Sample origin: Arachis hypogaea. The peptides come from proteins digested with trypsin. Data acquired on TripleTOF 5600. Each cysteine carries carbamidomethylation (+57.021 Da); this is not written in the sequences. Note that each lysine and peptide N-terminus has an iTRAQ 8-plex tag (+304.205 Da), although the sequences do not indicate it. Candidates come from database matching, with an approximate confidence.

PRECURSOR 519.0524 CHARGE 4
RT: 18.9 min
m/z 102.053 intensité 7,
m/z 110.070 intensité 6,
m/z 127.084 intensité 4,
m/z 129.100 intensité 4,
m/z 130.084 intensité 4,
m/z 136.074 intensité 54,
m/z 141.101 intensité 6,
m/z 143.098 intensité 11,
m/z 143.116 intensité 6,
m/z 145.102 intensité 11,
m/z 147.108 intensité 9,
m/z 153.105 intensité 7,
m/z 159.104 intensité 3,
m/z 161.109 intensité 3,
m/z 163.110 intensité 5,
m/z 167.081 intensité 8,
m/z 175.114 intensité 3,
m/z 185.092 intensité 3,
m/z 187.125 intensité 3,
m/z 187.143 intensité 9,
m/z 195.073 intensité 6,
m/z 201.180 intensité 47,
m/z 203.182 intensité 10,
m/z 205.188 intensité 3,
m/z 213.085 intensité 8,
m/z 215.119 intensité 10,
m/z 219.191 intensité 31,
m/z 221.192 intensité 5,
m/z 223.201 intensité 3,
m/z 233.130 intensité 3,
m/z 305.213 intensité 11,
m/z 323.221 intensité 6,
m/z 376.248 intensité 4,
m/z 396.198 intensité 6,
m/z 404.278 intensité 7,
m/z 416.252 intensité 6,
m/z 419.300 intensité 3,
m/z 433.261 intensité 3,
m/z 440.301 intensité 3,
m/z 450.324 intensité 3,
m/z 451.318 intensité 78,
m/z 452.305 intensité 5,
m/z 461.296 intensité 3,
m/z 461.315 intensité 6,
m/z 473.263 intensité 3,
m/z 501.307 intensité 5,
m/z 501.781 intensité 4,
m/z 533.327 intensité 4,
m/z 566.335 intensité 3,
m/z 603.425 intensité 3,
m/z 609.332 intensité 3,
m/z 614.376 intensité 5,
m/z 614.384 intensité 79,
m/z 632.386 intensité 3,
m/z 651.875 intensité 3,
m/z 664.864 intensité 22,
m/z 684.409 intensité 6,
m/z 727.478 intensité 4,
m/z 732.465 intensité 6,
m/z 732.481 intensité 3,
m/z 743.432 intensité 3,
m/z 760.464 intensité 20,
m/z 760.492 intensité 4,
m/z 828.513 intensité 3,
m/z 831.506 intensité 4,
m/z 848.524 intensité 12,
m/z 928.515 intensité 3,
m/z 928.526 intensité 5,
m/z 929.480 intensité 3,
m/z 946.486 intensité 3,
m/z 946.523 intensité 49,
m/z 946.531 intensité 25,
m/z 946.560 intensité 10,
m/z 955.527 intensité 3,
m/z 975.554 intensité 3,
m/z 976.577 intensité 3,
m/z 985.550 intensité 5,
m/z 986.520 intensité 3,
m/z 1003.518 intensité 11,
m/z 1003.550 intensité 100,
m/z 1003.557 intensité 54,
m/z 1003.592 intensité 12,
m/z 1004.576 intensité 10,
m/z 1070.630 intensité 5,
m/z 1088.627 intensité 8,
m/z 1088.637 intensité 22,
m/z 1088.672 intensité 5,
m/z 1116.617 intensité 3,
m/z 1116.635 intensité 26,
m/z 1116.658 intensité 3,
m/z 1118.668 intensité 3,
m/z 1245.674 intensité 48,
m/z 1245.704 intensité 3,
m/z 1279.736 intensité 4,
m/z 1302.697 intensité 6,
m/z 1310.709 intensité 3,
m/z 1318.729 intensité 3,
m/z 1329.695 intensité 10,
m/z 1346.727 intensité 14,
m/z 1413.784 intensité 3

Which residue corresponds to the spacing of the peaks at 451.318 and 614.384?
The residue mass of tyrosine (Y) is 163.063, which matches the gap of 163.066.

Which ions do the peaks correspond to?
136.074 -> imm Y | 305.213 -> whole tag | 416.252 -> b5^2 | 451.318 -> y1 | 461.315 -> b1 | 501.307 -> b2-NH3 | 603.425 -> a3 | 614.384 -> y2 | 664.864 -> b10-H2O^2 | 727.478 -> y3 | 732.465 -> a4 | 743.432 -> b4-NH3 | 760.464 -> b4 | 828.513 -> y4 | 831.506 -> b5 | 928.515 -> b6-H2O | 946.523 -> b6 | 975.554 -> a7 | 985.550 -> b7-H2O | 986.520 -> b7-NH3 | 1003.550 -> b7 | 1070.630 -> y6 | 1088.637 -> a8 | 1116.635 -> b8 | 1245.674 -> b9 | 1318.729 -> a10 | 1329.695 -> b10-NH3 | 1346.727 -> b10

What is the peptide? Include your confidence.
RGIEADGIETLYK, 0.99

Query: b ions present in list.
b1, b4, b5, b6, b7, b8, b9 and b10.

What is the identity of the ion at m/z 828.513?
m/z 828.513: y4, the last 4 residues (TLYK), charge 1+.

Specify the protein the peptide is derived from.
Large ribosomal subunit protein uL18 C-terminal eukaryotes domain-containing protein (Ahy_B02g057460, A0A445ACF8), residues 228 to 240.